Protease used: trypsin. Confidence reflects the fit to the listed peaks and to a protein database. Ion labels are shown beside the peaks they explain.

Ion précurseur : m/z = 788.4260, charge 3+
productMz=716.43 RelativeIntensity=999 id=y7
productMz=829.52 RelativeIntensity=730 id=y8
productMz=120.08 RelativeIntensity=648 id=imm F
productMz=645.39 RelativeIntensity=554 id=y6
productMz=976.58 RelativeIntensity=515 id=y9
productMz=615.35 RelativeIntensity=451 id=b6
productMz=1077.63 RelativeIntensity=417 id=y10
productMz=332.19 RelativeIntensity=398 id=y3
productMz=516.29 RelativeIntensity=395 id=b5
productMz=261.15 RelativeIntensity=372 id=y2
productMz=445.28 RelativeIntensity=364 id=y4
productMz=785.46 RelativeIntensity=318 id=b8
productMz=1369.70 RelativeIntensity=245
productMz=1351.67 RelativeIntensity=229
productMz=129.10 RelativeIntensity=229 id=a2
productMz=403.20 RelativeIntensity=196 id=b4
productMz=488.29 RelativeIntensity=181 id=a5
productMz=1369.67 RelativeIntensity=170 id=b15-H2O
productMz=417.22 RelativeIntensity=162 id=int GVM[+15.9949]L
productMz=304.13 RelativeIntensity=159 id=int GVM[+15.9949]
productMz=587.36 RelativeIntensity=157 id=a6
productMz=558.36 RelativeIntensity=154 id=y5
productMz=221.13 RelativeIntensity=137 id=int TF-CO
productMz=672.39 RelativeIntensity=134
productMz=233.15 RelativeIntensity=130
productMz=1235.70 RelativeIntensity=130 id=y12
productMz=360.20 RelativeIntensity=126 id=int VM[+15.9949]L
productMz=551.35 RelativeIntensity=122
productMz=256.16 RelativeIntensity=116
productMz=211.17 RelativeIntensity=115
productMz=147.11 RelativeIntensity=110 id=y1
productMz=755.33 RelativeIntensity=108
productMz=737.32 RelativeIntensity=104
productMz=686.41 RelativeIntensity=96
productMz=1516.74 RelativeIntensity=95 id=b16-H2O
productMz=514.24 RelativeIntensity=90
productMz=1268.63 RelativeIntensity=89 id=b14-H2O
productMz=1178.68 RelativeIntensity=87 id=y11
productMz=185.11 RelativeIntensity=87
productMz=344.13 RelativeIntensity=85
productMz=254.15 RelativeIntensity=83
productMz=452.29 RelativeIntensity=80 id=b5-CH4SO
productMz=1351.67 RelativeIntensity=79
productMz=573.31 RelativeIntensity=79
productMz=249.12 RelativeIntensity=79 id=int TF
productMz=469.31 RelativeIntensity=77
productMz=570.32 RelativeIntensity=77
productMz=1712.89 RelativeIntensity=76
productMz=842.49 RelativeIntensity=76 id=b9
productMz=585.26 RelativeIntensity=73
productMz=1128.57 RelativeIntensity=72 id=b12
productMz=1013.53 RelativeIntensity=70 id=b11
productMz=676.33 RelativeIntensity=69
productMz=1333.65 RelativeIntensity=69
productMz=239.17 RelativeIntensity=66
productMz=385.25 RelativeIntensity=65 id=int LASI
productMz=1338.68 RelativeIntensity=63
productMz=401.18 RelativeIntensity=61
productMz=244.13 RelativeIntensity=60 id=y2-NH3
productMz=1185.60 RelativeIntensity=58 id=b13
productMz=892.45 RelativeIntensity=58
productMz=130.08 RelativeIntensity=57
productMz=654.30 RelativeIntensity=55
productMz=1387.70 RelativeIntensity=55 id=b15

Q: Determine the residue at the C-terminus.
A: That is lysine (K).

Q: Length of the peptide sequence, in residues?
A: A total of 24 residues.

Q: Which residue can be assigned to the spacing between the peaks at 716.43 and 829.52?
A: gap=113.09; residue=leucine or isoleucine (L/I); residue mass=113.08

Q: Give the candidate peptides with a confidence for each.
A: VGVM[+15.9949]LVGLGGNN[+0.9840]GTTFLASILANK - 85%; VGVM[+15.9949]LVGLGGN[+0.9840]NGTTFLASILANK - 10%
The doubt is over which residue is modified.

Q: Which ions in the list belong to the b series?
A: b4, b5, b6, b8, b9, b11, b12, b13 and b15.

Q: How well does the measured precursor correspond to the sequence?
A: Theoretical m/z 788.4262; mass error -0.2 ppm.